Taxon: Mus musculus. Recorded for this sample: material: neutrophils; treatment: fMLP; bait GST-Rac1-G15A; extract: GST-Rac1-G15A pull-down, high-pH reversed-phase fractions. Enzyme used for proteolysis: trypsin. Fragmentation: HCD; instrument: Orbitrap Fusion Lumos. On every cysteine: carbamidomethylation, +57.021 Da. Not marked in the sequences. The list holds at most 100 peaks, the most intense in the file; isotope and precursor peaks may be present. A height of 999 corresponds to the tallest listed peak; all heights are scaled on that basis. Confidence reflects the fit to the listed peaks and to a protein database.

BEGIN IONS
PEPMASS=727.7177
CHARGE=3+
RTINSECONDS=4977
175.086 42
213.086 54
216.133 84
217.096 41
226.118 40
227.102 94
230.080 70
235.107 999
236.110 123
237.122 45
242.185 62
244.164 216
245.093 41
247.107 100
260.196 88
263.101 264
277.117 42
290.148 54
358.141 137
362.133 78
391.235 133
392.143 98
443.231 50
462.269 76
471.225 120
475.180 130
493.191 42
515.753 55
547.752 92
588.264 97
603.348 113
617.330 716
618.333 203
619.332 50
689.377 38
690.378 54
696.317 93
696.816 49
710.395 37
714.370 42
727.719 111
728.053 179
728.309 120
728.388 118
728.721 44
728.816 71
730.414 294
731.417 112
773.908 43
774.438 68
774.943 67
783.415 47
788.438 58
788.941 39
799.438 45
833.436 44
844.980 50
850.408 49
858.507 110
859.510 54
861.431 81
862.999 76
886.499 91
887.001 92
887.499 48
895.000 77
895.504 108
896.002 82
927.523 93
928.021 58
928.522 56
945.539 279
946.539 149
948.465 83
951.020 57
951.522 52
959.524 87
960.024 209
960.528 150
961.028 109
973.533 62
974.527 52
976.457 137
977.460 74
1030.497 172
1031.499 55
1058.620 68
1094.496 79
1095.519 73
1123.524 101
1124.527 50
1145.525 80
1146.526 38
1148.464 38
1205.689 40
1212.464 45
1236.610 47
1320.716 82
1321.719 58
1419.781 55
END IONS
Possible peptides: {"DFETLK(+27.99)VDFLSKLPEMLK": "moderate, 70%", "another sequence or form": "very low, 30%"}
Precursor neutral mass: 2180.131 Da
Peak labels: internal SK 216.133, internal PE 227.102, a2 235.107, a2 M+1 236.110, y2-H2O 242.185, b2-H2O 245.093, y2 260.196, b2 263.101, internal FE 277.117, internal PEM 358.141, y3 391.235, b3 392.143, internal LPEM 471.225, b4-H2O 475.180, b4 493.191, b5-H2O 588.264, y10++ 603.348, y5 617.330, y5 M+1 618.333, y5 M+2 619.332, y17+++ 689.377, y12++ 710.395, precursor+++ 727.719, precursor+++ M+1 728.053, precursor+++ M+2 728.388, precursor+++ M+3 728.721, y6 730.414, y6 M+1 731.417, b13-H2O++ 773.908, y13++ 788.438, y13++ M+1 788.941, a7 833.436, y14++ 844.980, y7 858.507, y7 M+1 859.510, b7 861.431, y15-H2O++ 886.499, y15-H2O++ M+1 887.001, y15-H2O++ M+2 887.499, y15++ 895.504, y15++ M+1 896.002, y8-H2O 927.523, y8-H2O M+1 928.522, y8 945.539, y8 M+1 946.539, a8 948.465, y16-H2O++ 951.020, y16-H2O++ M+1 951.522, y16++ 960.024, y16++ M+1 960.528, y16++ M+2 961.028, b8 976.457, b8 M+1 977.460, y9 1058.620, b9 1123.524, b9 M+1 1124.527, y10 1205.689, b10 1236.610, y11 1320.716, y11 M+1 1321.719, y12 1419.781